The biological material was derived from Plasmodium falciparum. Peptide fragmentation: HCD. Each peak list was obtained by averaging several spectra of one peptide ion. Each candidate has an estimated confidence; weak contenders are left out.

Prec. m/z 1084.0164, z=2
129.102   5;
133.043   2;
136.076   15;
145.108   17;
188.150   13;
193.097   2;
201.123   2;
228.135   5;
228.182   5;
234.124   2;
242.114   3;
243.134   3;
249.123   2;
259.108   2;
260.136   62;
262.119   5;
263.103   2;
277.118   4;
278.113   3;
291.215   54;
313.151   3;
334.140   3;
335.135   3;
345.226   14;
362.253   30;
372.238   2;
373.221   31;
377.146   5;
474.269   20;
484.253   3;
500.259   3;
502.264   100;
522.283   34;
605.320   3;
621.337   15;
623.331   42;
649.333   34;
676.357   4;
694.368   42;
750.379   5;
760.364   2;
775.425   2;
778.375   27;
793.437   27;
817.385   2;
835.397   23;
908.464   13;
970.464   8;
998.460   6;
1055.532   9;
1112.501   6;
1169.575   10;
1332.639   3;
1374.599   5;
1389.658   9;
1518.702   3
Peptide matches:
1) [iTRAQ4plex]-DLEFEGYNFDVATC[Carbamidomethyl]AK[iTRAQ4plex], very strong
Mods: an iTRAQ 4-plex tag on the N-terminus, carbamidomethylation on C14 and an iTRAQ 4-plex tag on K16
Chemical formula: C91[13C]6H143N21[15N]2O31S
Calculated monoisotopic mass: 2166.0183 Da
Matched intensity: 94%
Cleavages seen: 15 of 15
Annotation: {"b3": 502.264, "b1": 260.136, "y1": 291.215, "y4": 623.331, "y5": 694.368, "y3": 522.283, "b4": 649.333, "b2": 373.221, "y2": 362.253, "b5": 778.375, "y6": 793.437, "b6": 835.397, "a3": 474.269, "intact tag": 145.108, "a4": 621.337, "Y immonium": 136.076, "a2": 345.226, "y7": 908.464, "y9": 1169.575, "y8": 1055.532, "y11": 1389.658, "a7": 970.464, "b8": 1112.501, "b7": 998.460, "b10": 1374.599, "internal-NFD": 377.146, "a5": 750.379, "internal-NF": 262.119, "y5-H2O": 676.357, "internal-EF": 277.118, "b3-H2O": 484.253, "y12": 1518.702, "internal-LE": 243.134, "internal-YN": 278.113, "y4-H2O": 605.320, "y10": 1332.639, "internal-FEG": 334.140, "internal-GYN": 335.135, "internal-EF-CO": 249.123, "b5-H2O": 760.364, "y6-H2O": 775.425, "C(cam) immonium": 133.043, "b6-H2O": 817.385, "internal-NF-CO": 234.124, "internal-FD": 263.103, "internal-EF-H2O": 259.108}